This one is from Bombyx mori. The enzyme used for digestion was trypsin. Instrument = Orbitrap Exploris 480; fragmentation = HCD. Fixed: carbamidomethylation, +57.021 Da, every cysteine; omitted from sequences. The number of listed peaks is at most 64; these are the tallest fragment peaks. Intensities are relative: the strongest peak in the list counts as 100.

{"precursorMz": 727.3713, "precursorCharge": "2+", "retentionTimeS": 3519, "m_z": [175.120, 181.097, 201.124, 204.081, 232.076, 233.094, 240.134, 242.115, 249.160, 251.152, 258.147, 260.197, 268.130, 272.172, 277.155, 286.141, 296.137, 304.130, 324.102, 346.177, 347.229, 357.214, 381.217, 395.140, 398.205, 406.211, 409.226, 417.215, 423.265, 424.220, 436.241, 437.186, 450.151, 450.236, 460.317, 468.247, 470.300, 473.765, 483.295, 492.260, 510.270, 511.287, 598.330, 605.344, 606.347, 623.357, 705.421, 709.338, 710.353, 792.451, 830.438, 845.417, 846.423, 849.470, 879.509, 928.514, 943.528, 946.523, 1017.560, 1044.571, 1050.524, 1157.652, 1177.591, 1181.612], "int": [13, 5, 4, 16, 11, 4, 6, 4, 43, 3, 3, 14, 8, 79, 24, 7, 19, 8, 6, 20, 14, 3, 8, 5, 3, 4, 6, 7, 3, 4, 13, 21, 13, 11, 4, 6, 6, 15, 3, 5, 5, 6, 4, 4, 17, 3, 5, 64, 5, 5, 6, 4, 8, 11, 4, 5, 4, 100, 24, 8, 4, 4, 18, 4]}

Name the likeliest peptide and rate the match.
IYCAPGSVGISTTK
Chance of being right: 99%

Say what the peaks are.
- 946.52: y10
- 249.16: a2
- 1017.56: y11
- 277.16: b2
- 437.19: b3
- 1177.59: y12
- 606.35: y6
- 473.77: y10^2
- 436.24: y4
- 849.47: y9
- 240.13: internal GIS-18
- 511.29: internal PGSVGI
- 928.51: y10-18
- 395.14: internal YCA
- 792.45: y8
- 705.42: y7
- 242.12: internal PGS
- 398.21: internal PGSVG
- 357.21: internal SVGI
- 258.15: internal GIS

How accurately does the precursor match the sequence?
m/z (calc) = 727.3714; error = -0.2 ppm.